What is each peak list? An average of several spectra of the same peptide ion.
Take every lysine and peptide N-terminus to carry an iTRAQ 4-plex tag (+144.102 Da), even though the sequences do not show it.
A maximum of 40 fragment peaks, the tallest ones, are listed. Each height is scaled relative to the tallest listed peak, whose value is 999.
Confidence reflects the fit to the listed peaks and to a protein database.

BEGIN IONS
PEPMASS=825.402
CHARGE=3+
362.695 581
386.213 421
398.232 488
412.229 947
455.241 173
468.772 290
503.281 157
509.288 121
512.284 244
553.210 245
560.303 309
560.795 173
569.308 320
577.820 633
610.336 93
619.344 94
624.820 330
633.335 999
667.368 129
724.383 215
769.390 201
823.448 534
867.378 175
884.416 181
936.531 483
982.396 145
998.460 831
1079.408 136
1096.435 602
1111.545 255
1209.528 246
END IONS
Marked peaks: {"362.695": "b5++", "386.213": "y3", "412.229": "b6++", "455.241": "y4-H3PO4", "468.772": "b7++", "503.281": "b8-H2O++", "509.288": "b3", "512.284": "b8++", "553.210": "y4", "560.303": "b9-H2O++", "560.795": "b9-NH3++", "569.308": "b9++", "610.336": "b4", "624.820": "b10-NH3++", "633.335": "b10++", "724.383": "b5", "769.390": "y7-H3PO4", "823.448": "b6", "867.378": "y7", "884.416": "y8-H3PO4", "936.531": "b7", "982.396": "y8", "998.460": "y9-H3PO4", "1079.408": "y9-NH3", "1096.435": "y9", "1111.545": "y10-H3PO4", "1209.528": "y10"}
Plausible peptides: {"INHTNVLSNQINDTNVS[+79.9663]PNR": "secure"}
PTMs: phosphorylation on S17 | Calculated mass: 2473.1833 Da | Intensity explained: 87%

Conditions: Sample: Plasmodium falciparum. Fragmentation method: HCD.